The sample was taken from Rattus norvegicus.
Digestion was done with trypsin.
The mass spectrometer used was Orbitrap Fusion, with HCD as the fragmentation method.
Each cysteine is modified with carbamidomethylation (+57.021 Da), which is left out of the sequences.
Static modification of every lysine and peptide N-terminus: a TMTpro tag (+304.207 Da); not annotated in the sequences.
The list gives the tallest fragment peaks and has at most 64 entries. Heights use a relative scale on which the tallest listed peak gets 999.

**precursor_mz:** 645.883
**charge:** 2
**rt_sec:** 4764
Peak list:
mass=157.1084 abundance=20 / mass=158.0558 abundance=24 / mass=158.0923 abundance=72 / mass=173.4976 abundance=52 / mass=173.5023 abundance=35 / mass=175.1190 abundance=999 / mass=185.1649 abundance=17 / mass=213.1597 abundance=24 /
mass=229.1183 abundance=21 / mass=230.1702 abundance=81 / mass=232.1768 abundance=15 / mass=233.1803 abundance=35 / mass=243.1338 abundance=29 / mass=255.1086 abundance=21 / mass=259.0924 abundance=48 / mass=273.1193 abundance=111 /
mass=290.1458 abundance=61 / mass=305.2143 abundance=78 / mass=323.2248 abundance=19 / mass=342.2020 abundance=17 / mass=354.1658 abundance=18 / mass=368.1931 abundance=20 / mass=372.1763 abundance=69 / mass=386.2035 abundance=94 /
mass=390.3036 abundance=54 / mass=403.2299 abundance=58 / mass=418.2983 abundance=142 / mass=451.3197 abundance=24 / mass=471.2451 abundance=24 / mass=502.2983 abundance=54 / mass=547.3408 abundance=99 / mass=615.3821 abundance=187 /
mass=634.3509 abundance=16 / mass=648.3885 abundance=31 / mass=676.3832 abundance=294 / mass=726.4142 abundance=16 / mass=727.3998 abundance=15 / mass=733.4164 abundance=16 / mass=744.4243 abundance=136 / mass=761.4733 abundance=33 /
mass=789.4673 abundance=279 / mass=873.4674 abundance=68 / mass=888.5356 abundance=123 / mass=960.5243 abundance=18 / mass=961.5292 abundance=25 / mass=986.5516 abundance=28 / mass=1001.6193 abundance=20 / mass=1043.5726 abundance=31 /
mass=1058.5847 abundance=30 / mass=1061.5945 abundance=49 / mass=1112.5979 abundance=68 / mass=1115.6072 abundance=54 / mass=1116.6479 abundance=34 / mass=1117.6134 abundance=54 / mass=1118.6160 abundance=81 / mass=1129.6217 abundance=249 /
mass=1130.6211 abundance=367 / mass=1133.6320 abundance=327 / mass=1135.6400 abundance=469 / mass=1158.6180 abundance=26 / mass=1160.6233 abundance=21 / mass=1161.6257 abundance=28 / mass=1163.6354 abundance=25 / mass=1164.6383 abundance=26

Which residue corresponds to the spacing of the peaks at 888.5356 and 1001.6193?
The distance between the peaks is 113.0837, which fits the residue mass of leucine or isoleucine (L/I), 113.0841.

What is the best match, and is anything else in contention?
LEELVLDR (confidence 99%)

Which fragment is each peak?
175.1190 → y1
290.1458 → y2
403.2299 → y3
502.2983 → y4
615.3821 → y5
744.4243 → y6
873.4674 → y7
418.2983 → b1
547.3408 → b2
676.3832 → b3
789.4673 → b4
888.5356 → b5
1001.6193 → b6
1116.6479 → b7
157.1084 → y1-H2O
158.0923 → y1-NH3
273.1193 → y2-NH3
386.2035 → y3-NH3
726.4142 → y6-H2O
727.3998 → y6-NH3
390.3036 → a1
648.3885 → a3
761.4733 → a4
185.1649 → int(LV-CO)
213.1597 → int(LV)
229.1183 → int(LD)
243.1338 → int(EL)
259.0924 → int(EE)
342.2020 → int(ELV)
354.1658 → int(EEL-H2O)
372.1763 → int(EEL)
471.2451 → int(EELV)
305.2143 → intact tag

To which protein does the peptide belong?
F-box/LRR-repeat protein 16 (Fbxl16, Q5MJ12), residues 374 to 381.